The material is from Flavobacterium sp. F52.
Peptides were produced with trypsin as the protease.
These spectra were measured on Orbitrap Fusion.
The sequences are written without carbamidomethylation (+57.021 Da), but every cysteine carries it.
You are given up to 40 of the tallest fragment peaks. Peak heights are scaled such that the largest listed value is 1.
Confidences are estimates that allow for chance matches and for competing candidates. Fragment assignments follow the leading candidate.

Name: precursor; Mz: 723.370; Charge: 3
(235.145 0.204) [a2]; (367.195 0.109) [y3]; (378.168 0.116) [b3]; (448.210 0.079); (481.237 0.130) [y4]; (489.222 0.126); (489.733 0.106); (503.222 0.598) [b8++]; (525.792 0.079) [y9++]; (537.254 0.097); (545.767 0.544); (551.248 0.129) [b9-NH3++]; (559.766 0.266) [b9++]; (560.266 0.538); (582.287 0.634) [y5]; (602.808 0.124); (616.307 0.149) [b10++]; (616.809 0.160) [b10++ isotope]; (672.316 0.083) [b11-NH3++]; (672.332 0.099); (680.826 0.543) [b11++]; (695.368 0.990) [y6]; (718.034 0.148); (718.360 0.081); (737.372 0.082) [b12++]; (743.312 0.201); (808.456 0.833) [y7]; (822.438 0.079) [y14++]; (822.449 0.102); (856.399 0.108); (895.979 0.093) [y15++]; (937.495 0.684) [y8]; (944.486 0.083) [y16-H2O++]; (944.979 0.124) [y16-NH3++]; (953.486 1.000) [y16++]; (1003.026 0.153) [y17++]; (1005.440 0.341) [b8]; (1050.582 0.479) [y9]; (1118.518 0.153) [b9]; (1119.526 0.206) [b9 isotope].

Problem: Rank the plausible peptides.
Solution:
1. YVDFTHNQILEILTNYGK - 0.99

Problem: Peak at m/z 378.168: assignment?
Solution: The peak at m/z 378.168 belongs to b3, i.e. the first 3 residues (YVD), charge 1+.

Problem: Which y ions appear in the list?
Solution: y3, y4, y5, y6, y7, y8, y9, y14, y15, y16 and y17.